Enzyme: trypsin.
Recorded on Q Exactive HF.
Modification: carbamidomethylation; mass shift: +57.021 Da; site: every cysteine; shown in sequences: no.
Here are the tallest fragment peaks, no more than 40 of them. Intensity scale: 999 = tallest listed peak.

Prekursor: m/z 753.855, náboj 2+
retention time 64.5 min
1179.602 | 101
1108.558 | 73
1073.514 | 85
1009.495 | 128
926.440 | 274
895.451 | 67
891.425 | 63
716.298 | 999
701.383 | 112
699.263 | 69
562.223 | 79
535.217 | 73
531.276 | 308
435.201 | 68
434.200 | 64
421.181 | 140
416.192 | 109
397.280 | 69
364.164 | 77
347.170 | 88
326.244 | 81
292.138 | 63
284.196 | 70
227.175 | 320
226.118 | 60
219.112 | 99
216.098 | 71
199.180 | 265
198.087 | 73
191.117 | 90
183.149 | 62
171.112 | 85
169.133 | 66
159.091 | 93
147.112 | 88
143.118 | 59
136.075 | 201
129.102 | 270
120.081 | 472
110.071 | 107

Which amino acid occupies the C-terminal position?
Y (tyrosine).

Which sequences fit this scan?
FAQSFPIPGHENY (0.99)

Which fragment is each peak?
imm(H): 110.071
imm(F): 120.081
imm(Y): 136.075
a2: 191.117
int(QS-18): 198.087
int(QS): 216.098
b2: 219.112
int(PGH): 292.138
b3: 347.170
b4-18: 416.192
int(PGHE): 421.181
b4: 434.200
y4: 562.223
y6-17: 699.263
y6: 716.298
y8: 926.440
y9: 1073.514